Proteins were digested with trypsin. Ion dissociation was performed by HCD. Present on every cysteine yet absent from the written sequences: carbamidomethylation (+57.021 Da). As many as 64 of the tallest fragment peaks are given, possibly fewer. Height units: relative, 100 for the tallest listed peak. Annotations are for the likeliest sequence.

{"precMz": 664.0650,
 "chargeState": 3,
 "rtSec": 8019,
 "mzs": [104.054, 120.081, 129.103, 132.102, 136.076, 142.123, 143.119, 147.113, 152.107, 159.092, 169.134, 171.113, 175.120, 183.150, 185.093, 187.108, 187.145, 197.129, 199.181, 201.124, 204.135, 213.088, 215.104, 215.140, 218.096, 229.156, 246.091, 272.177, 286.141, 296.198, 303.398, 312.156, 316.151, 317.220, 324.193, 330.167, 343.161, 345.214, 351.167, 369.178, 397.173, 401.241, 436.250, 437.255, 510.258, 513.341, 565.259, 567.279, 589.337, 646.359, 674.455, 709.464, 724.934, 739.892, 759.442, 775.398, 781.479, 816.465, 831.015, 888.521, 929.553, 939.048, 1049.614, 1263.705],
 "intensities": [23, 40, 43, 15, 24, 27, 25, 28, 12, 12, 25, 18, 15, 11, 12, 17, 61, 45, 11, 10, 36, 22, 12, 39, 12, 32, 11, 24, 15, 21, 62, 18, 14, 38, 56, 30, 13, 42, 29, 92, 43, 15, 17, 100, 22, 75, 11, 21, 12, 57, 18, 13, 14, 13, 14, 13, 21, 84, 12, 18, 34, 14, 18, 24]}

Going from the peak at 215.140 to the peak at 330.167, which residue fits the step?
Subtraction gives 115.027, which matches the residue mass of aspartate (D) (115.027).

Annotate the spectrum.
{"y1": 147.113, "y2": 204.135, "y3": 317.220, "y5": 513.341, "y7": 709.464, "y13 2+": 724.934, "y14 2+": 781.479, "y15 2+": 831.015, "y16 2+": 888.521, "y17 2+": 939.048, "b2": 215.140, "b3": 330.167, "y1-H2O": 129.103, "y2-NH3": 187.108, "b2-H2O": 197.129, "b3-H2O": 312.156, "b11-H2O": 1263.705, "a2": 187.145, "int(VPV)": 296.198, "int(TDV)": 316.151, "int(IND)": 343.161}

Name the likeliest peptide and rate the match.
{"LTDVINDIQRLPVPVLGK": "high, 99%"}